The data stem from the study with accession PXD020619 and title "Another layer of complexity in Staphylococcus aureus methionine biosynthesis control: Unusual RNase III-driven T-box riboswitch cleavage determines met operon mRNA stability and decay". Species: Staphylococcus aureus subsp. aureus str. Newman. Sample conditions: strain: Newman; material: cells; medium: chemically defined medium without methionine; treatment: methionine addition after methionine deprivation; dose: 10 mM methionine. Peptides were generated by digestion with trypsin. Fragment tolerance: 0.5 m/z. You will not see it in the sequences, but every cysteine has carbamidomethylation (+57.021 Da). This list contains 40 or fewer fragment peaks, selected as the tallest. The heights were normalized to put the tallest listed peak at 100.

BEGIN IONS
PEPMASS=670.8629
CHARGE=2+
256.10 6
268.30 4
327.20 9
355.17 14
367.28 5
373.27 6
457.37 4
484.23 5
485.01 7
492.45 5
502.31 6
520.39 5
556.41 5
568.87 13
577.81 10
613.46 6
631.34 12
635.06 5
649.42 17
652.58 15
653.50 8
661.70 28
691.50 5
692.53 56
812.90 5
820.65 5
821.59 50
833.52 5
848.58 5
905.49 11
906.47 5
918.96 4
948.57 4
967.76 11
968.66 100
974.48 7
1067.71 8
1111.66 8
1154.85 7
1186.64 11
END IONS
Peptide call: GESVFEPEVLVK[Label:13C(6)15N(2)] - 99%
Mods: a heavy SILAC label on K12 | Precursor mass error: -0.2 ppm | Backbone bonds with an ion: 7 of 11 | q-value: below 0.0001
Assigned peaks:
367.28 → y3
692.53 → y6
821.59 → y7
968.66 → y8
485.01 → y8^2
1067.71 → y9
1154.85 → y10
577.81 → y10^2
373.27 → b4
520.39 → b5
649.42 → b6
974.48 → b9
1186.64 → b11
568.87 → y10-H2O^2
256.10 → b3-H2O
355.17 → b4-H2O
502.31 → b5-H2O
631.34 → b6-H2O
492.45 → a5